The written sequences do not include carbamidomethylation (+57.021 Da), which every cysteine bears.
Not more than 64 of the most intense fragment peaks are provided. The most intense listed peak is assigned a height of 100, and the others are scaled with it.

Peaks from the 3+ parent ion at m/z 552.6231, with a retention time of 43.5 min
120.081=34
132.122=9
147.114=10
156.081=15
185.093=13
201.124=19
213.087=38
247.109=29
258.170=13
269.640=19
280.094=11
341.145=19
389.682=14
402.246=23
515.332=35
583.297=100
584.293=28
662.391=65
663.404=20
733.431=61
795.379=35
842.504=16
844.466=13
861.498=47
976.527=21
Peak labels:
120.081: imm. F
185.093: internal PD-CO
213.087: internal PD
258.170: y(4) 2+
341.145: internal PDQ
389.682: b(7)-NH3 2+
402.246: y(3)
515.332: y(4)
583.297: b(5)
733.431: y(6)
795.379: b(7)
844.466: y(7)-NH3
861.498: y(7)
976.527: y(8)
Rank 1: TRNPNPDQAFLQVR
Posterior probability: 0.99
Could also be: none close
Modifications: none
Calculated monoisotopic mass: 1654.8540 Da
Precursor error: -3.9 ppm
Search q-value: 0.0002
Species: Aspergillus oryzae

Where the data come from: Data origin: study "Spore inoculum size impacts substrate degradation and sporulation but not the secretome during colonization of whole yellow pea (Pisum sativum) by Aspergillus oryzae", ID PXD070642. The study covers Lathyrus oleraceus and Aspergillus oryzae RIB40. Sample conditions: material: aqueous extract of colonized pea; time: 7 days; medium: whole yellow pea (solid-state fermentation). The peptides result from digestion with trypsin. Which instrument? Orbitrap Exploris 480.